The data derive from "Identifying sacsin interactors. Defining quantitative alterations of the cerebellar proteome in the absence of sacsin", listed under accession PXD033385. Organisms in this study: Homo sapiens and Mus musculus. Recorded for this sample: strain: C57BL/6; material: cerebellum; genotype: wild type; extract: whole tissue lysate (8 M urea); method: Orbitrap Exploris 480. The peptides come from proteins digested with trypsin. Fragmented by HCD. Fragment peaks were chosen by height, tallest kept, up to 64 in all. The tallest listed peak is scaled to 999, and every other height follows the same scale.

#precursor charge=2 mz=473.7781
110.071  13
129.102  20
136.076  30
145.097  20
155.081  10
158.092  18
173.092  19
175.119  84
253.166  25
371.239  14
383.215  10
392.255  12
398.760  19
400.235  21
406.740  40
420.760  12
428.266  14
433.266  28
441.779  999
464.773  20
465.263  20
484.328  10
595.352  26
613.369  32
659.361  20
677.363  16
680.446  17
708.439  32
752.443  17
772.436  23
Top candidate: LREM(ox)LIR, 0.90
Chemical formula: C40H75N13O11S
Mass error: -1.4 ppm
Matched intensity: 81%
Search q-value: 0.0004
Residues the ladder does not order: L1-R2, E3-L5
Ions assigned:
- y1, 175.12
- y5, 677.36
- b5, 659.36
- b6, 772.44
- y1-NH3, 158.09
- y5-CH4SO, 613.37
- b2-NH3, 253.17
- b5-CH4SO, 595.35
- b6-CH4SO, 708.44
- a3, 371.24
- precursor-CH4SO 2+, 441.78
- precursor-H2O 2+, 464.77
- precursor-NH3 2+, 465.26